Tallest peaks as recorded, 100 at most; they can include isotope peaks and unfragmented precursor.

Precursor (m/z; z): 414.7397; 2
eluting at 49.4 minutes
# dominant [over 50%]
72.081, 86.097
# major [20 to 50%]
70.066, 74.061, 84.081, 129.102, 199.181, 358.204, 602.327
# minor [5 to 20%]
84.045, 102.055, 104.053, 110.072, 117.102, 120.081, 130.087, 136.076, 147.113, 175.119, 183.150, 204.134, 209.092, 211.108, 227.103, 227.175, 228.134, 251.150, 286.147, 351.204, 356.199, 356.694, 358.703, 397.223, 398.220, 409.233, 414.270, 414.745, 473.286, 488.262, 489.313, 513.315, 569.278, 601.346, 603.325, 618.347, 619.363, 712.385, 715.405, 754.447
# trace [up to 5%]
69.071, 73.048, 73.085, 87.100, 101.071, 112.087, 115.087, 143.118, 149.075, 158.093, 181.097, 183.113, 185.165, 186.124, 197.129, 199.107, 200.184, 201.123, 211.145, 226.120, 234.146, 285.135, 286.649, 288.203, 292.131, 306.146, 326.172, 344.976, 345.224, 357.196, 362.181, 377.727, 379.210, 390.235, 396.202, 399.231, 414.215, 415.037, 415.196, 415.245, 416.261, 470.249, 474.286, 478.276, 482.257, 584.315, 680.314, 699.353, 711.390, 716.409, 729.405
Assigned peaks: 72.081 (imm V); 73.085 (imm V 13C); 84.045 (imm Q-NH3); 84.081 (imm K-NH3); 86.097 (imm L/I); 87.100 (imm L/I 13C); 101.071 (imm Q); 110.072 (imm H); 120.081 (imm F); 129.102 (y_1-H2O); 130.087 (y_1-NH3); 147.113 (y_1); 186.124 (y_2-H2O); 204.134 (y_2); 211.108 (b_2-NH3); 228.134 (b_2); 351.204 (y_3); 356.694 (y_6-NH3++); 357.196 (y_6-NH3++ 13C); 379.210 (int(QLH)); 398.220 (int(LHF)); 470.249 (y_4-H2O); 478.276 (b_4); 488.262 (y_4); 584.315 (y_5-NH3); 601.346 (y_5); 729.405 (y_6)
Ranked matches:
  VQLHFGK	0.99
Chemical formula: C39H61N11O9
Calculated mass: 827.4654 Da
Mass error: -0.6 ppm
Matched intensity: 45%
From protein: Electrogenic aspartate/glutamate antiporter SLC25A13, mitochondrial (SLC25A13, Q9UJS0)
Measured neutral mass: 827.465 Da
Termini: one end was not made by the enzyme
Residues whose order the peaks leave open: none

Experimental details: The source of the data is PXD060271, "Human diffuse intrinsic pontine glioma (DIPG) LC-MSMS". The sample was obtained from Homo sapiens. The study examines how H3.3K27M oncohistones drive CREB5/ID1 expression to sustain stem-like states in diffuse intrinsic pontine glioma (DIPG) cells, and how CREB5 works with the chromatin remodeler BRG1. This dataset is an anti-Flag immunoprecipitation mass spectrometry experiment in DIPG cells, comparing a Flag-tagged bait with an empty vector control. Experimental condition: material: cells; extract: anti-Flag immunoprecipitation. Enzyme used for proteolysis: trypsin. Fragmentation was carried out by HCD, with Q Exactive HF as the instrument.